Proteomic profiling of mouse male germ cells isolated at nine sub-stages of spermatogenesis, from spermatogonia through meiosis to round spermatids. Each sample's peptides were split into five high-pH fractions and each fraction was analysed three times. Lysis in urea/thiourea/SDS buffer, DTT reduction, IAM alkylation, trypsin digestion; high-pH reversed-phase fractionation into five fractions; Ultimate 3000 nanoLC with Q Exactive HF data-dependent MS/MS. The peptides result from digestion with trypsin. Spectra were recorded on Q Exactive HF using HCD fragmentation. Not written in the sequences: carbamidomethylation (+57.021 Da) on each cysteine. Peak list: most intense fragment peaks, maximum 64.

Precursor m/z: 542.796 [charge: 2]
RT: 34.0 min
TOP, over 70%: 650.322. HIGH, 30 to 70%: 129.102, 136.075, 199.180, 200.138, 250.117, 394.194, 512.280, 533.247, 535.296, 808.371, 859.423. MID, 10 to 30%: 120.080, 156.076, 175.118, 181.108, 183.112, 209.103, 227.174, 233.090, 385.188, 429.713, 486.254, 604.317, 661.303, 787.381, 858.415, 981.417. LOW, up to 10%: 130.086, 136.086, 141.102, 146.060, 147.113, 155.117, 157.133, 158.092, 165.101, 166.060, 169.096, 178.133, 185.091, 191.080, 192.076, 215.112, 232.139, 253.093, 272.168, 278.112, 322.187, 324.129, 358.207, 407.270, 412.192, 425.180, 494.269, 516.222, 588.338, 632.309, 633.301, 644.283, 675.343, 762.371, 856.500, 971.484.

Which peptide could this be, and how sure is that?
{"ILAHN[Deamidated]GFVGR": "confident, 99%"}

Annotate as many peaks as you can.
y1 = 175.118 | y2 = 232.139 | y5 = 535.296 | y6 = 650.322 | y7 = 787.381 | y7 2+ = 394.194 | y8 = 858.415 | y8 2+ = 429.713 | y9 2+ = 486.254 | b2 = 227.174 | y1-NH3 = 158.092 | y2-NH3 = 215.112 | y6-NH3 = 633.301 | a2 = 199.180 | internal AH-CO = 181.108 | internal AH = 209.103 | internal HN[Deamidated] = 253.093 | internal LAH = 322.187 | internal AHN[Deamidated] = 324.129 | imm(F) = 120.080

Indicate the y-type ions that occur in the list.
y1, y2, y5, y6, y7, y8 and y9.